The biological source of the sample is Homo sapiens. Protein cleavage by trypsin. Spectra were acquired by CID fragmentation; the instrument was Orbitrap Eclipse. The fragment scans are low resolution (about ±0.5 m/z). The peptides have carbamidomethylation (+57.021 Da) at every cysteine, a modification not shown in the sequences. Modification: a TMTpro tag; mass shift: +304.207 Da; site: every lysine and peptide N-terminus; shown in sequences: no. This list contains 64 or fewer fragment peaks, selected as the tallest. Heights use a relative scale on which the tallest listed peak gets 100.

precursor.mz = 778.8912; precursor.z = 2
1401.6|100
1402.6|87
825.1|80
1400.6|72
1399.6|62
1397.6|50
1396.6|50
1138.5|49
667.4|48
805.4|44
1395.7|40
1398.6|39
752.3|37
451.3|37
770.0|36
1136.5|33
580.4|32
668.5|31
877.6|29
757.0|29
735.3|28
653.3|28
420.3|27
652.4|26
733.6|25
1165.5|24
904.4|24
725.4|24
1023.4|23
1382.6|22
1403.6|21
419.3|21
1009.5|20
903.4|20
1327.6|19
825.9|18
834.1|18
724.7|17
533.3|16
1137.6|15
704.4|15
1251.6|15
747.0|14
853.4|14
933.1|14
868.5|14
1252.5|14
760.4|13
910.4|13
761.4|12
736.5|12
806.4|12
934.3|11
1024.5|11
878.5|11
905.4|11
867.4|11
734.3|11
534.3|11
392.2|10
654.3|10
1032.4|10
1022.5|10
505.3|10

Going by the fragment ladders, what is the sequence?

Precursor record: m/z 778.8912 | charge 2+ | neutral mass 1555.768 Da.

For the y series, read from the C-terminus and start from water plus a proton (19.018):
y(n) 419.3: +400.3 = unidentified residues
y(n) 704.4: +285.1 = a gap that may be E + R, or V + W (this step gives no order)
y(n) 805.4: +101.0 = T
y(n) 1165.5: +360.1 = unidentified residues
From the last y ion to the intact peptide (MH+): 391.3 = S with the terminal +304.21

We read the b series from the N-terminus, starting from a proton (1.007):
b1 392.2: +391.2 = S with the terminal +304.21
b(n) 752.3: +360.1 = unidentified residues
b(n) 853.4: +101.1 = T
b(n) 910.4: +57.0 = G
b(n) 1009.5: +99.1 = V
b(n) 1138.5: +129.0 = E
b(n) 1251.6: +113.1 = L/I
b(n) 1382.6: +131.0 = M
From the final b ion to the full peptide (MH+, water subtracted): 156.2 = R

That gives S<gap 360.1>TGVELMR; these steps do not settle the rest. I and L are not distinguished.

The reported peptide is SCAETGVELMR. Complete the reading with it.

The gap of 360.1 is C[+57.0215]AE, calculated 360.110.
The peptide's calculated mass is 1555.766 Da.

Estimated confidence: 99%
Fragment annotation:
mz,ion
392.2,b_1
419.3,y_3
704.4,y_6
734.3,b_4-H2O
752.3,b_4
770.0,parent-H2O²⁺
805.4,y_7
806.4,y_7 isotope
853.4,b_5
910.4,b_6
1009.5,b_7
1138.5,b_8
1165.5,y_10
1251.6,b_9
1252.5,b_9 isotope
1382.6,b_10